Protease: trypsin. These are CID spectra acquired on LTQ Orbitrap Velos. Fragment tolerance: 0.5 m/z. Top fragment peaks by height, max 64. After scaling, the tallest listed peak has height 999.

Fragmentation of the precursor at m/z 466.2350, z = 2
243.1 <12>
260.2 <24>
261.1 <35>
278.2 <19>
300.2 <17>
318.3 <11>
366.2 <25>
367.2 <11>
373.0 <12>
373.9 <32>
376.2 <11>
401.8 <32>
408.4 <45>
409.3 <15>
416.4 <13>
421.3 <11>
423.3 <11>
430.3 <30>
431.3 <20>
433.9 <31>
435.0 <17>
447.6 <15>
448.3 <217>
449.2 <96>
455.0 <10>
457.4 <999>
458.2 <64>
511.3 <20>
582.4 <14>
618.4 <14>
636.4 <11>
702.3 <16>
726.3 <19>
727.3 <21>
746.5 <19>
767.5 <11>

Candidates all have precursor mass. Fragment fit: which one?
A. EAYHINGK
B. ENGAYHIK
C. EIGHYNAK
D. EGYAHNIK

Choose D, EGYAHNIK. Match counts for b and y ions: 4 for A, 2 for B, 3 for C and 7 for D.

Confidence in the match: near certain, 99%
Fragment assignments: y2 (260.2); y7^2+ (401.8); prec-18^2+ (457.4); y4 (511.3); y6-18 (727.3)